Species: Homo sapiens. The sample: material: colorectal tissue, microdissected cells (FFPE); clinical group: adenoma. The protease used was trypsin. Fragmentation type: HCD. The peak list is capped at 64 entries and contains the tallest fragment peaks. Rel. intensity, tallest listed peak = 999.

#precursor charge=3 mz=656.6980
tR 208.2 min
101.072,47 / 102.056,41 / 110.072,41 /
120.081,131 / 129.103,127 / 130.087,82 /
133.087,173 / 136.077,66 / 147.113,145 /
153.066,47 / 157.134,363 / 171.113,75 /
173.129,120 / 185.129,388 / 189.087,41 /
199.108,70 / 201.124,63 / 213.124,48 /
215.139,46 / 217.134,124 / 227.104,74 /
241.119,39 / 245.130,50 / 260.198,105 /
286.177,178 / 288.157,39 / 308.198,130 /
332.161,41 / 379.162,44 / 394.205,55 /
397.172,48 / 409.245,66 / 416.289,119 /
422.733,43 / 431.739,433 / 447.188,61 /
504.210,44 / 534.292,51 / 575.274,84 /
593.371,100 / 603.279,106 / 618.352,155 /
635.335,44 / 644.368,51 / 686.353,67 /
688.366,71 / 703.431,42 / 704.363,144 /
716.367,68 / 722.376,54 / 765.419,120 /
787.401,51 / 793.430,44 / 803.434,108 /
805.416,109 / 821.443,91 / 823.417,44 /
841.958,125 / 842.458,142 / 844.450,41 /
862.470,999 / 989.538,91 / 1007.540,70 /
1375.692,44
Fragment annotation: {"102.056": "imm E", "120.081": "imm F", "129.103": "y1-H2O", "130.087": "y1-NH3", "147.113": "y1", "157.134": "a2", "171.113": "int. TP-CO", "173.129": "int. TV-CO", "185.129": "b2", "189.087": "int. ST", "199.108": "int. TP", "201.124": "int. TV", "215.139": "int. IT", "217.134": "int. PF-CO", "227.104": "int. PE", "245.130": "int. PF", "260.198": "y2", "286.177": "b3", "288.157": "int. STV", "308.198": "int. PPL", "332.161": "int. PFS", "409.245": "int. ITPP", "416.289": "y4", "422.733": "y8-H2O++", "431.739": "y8++", "447.188": "int. PFSN[Deamidated]", "504.210": "int. PFSN[Deamidated]G", "534.292": "int. PPLPE", "593.371": "b6", "603.279": "int. PFSN[Deamidated]GV", "618.352": "y6", "688.366": "y13++", "765.419": "y7", "793.430": "y15++", "841.958": "y16++", "842.458": "y16++ iso1", "862.470": "y8", "989.538": "b10-H2O", "1007.540": "b10"}
Top hit: AITPPLPESTVPFSN[Deamidated]GVLK [secure, 99%]
Bonds covered: 11 of 18; Protein match: A-kinase anchor protein 1, mitochondrial (AKAP1, Q92667); Position in protein: 531-549; Protein's organism: Homo sapiens